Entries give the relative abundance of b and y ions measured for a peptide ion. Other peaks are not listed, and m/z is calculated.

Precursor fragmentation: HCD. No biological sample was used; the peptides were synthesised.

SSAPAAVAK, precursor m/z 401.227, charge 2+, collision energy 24
147.113 (22) = y(1)+
175.071 (21) = b(2)+
218.150 (4) = y(2)+
246.108 (7) = b(3)+
278.676 (50) = y(6)++
314.195 (23) = y(7)++
317.218 (3) = y(3)+
388.255 (3) = y(4)+
459.293 (6) = y(5)+
556.345 (100) = y(6)+
627.382 (47) = y(7)+
714.414 (8) = y(8)+

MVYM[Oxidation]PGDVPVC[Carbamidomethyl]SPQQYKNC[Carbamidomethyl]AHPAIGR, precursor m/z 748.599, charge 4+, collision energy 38
175.119 (15) = y(1)+
231.116 (35) = b(2)+
232.140 (17) = y(2)+
257.161 (2) = y(5)++
345.224 (8) = y(3)+
394.180 (27) = b(3)+
416.262 (8) = y(4)+
498.246 (2) = y(9)++
513.314 (100) = y(5)+
541.215 (8) = b(4)+
547.276 (3) = y(14)+++
562.293 (4) = y(10)++
576.286 (1) = y(15)+++
643.825 (4) = y(11)++
650.373 (21) = y(6)+
707.854 (3) = y(12)++
721.410 (11) = y(7)+
771.883 (1) = y(13)++
810.316 (2) = b(7)+
820.410 (12) = y(14)++
863.926 (4) = y(15)++
881.441 (13) = y(8)+
909.384 (3) = b(8)+
943.941 (7) = y(16)++
993.475 (2) = y(17)++
995.484 (26) = y(9)+
1042.002 (8) = y(18)++
1123.579 (14) = y(10)+
1286.642 (12) = y(11)+
1414.701 (5) = y(12)+
1542.759 (3) = y(13)+
1639.812 (5) = y(14)+
1726.844 (2) = y(15)+

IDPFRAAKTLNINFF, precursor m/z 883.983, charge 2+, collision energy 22
313.155 (2) = y(2)+
427.198 (3) = y(3)+
540.282 (2) = y(4)+
654.325 (2) = y(5)+
670.888 (6) = b(12)++
727.909 (11) = b(13)++
769.928 (100) = y(13)++
771.415 (3) = b(7)+
801.444 (19) = b(14)++
868.456 (2) = y(7)+
899.510 (4) = b(8)+
1000.557 (2) = b(9)+
1113.641 (4) = b(10)+

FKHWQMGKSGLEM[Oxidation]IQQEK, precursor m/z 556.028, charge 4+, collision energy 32
147.113 (82) = y(1)+
276.171 (15) = b(2)+
323.182 (16) = y(5)++
404.214 (42) = y(3)+
413.230 (11) = b(3)+
477.240 (15) = b(12)+++
498.915 (13) = y(13)+++
526.251 (42) = b(13)+++
532.273 (100) = y(4)+
594.293 (13) = b(10)++
599.309 (12) = b(4)+
645.357 (84) = y(5)+
649.313 (11) = y(16)+++
649.319 (11) = b(16)+++
650.835 (61) = b(11)++
715.356 (65) = b(12)++
727.367 (12) = b(5)+
747.868 (41) = y(13)++
788.874 (51) = b(13)++
792.392 (32) = y(6)+
858.408 (17) = b(6)+

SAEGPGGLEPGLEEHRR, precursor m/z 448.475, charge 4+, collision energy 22
159.076 (4) = b(2)+
175.119 (1) = y(1)+
234.643 (1) = y(3)++
288.119 (1) = b(3)+
299.164 (1) = y(4)++
331.846 (23) = y(8)+++
345.140 (1) = b(4)+
363.686 (1) = y(5)++
374.860 (1) = y(9)+++
420.228 (1) = y(6)++
448.738 (32) = y(7)++
468.279 (1) = y(3)+
482.920 (5) = y(13)+++
497.265 (100) = y(8)++
499.215 (1) = b(6)+
501.927 (2) = y(14)+++
544.941 (1) = y(15)+++
556.236 (13) = b(7)+
561.786 (15) = y(9)++
618.328 (2) = y(10)++
646.839 (3) = y(11)++
669.320 (8) = b(8)+
675.350 (5) = y(12)++
723.876 (1) = y(13)++
798.363 (2) = b(9)+

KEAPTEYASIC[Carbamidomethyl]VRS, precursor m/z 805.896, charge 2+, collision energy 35
258.145 (25) = b(2)+
262.151 (14) = y(2)+
329.182 (85) = b(3)+
361.219 (12) = y(3)+
426.235 (2) = b(4)+
478.237 (1) = y(8)++
521.250 (32) = y(4)+
527.282 (3) = b(5)+
634.334 (21) = y(5)+
641.808 (18) = y(11)++
656.325 (9) = b(6)+
677.327 (12) = y(12)++
721.366 (59) = y(6)+
753.375 (2) = b(13)++
792.403 (79) = y(7)+
819.388 (5) = b(7)+
890.425 (3) = b(8)+
955.467 (77) = y(8)+
977.457 (3) = b(9)+
1084.509 (35) = y(9)+
1090.542 (2) = b(10)+
1185.557 (35) = y(10)+
1282.610 (100) = y(11)+
1353.647 (31) = y(12)+
1482.689 (8) = y(13)+

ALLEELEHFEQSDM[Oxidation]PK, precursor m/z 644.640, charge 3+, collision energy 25
147.113 (1) = y(1)+
185.128 (33) = b(2)+
244.166 (3) = y(2)+
298.213 (7) = b(3)+
391.201 (3) = y(3)+
427.255 (3) = b(4)+
499.218 (1) = y(8)++
506.228 (1) = y(4)+
556.298 (2) = b(5)+
567.748 (6) = y(9)++
593.260 (3) = y(5)+
632.269 (6) = y(10)++
688.811 (10) = y(11)++
721.319 (5) = y(6)+
753.332 (30) = y(12)++
817.854 (57) = y(13)++
850.361 (3) = y(7)+
874.396 (100) = y(14)++
930.938 (3) = y(15)++
997.430 (2) = y(8)+
1134.488 (2) = y(9)+
1263.531 (1) = y(10)+

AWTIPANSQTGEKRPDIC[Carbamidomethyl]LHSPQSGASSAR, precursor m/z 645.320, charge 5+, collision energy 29
175.119 (5) = y(1)+
258.124 (62) = b(2)+
359.171 (22) = b(3)+
420.220 (4) = y(4)+
430.715 (34) = y(9)++
474.231 (10) = y(10)++
542.760 (7) = y(11)++
548.279 (6) = y(6)+
599.302 (4) = y(12)++
635.311 (19) = y(7)+
656.334 (10) = y(18)+++
718.355 (10) = y(20)+++
735.860 (5) = y(14)++
752.038 (10) = y(21)+++
823.735 (10) = y(23)+++
841.420 (4) = b(8)+
841.899 (4) = y(16)++
860.422 (27) = y(9)+
861.749 (27) = y(24)+++
863.427 (5) = b(23)+++
885.428 (23) = y(25)+++
917.779 (100) = y(26)+++
947.454 (23) = y(10)+